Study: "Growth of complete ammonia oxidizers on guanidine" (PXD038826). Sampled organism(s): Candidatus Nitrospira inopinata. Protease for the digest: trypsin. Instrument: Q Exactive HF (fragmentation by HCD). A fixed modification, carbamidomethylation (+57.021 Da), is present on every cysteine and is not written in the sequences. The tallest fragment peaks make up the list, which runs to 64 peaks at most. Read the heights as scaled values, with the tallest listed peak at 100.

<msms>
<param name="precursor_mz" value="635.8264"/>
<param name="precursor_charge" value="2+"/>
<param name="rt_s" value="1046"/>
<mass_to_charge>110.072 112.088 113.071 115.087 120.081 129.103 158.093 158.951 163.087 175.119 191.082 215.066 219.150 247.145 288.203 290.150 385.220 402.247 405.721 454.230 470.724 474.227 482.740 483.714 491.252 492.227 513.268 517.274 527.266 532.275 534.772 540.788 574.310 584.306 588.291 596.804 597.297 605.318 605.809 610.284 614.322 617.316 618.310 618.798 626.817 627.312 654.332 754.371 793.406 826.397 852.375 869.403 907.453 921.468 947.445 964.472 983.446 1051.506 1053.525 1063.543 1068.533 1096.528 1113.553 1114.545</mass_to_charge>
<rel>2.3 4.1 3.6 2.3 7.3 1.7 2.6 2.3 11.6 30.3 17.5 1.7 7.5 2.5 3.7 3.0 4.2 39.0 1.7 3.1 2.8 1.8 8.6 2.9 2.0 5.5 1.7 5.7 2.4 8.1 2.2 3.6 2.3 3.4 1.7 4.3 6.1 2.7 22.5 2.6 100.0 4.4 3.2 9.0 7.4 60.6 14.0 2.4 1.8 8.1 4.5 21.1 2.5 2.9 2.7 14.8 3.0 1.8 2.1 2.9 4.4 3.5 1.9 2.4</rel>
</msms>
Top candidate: [Carbamyl]-FVGNRHDNLR - strong
PTMs: carbamylation on the N-terminus | Elemental formula: C53H83N21O16 | Calculated monoisotopic mass: 1269.6327 Da | Mass error: +4.4 ppm | Matched intensity: 60% | Backbone bonds with an ion: 8 of 9 | From protein: Putative Vitamin B12 transporter BtuB (NITINOP_2550, A0A0S4L0I7) | Residues: 607-616 | Observed mass: 1269.638 Da
Ion assignments: 110.072: H immonium | 112.088: R-NH3 immonium | 120.081: F immonium | 158.093: y1-NH3 | 163.087: a1 | 175.119: y1 | 191.082: b1 | 288.203: y2 | 290.150: b2 | 385.220: y3-NH3 | 402.247: y3 | 405.721: y6^2 | 454.230: y7-NH3^2 | 482.740: y8-NH3^2 | 483.714: b8-NH3^2 | 491.252: y8^2 | 492.227: b8^2 | 517.274: y4 | 532.275: y9-NH3^2 | 540.788: y9^2 | 617.316: b5 | 626.817: precursor-H2O^2 | 627.312: precursor-NH3^2 | 654.332: y5 | 754.371: b6 | 793.406: y6-NH3 | 852.375: b7-NH3 | 869.403: b7 | 907.453: y7-NH3 | 964.472: y8-NH3 | 983.446: b8 | 1063.543: y9-NH3 | 1068.533: a9 | 1096.528: b9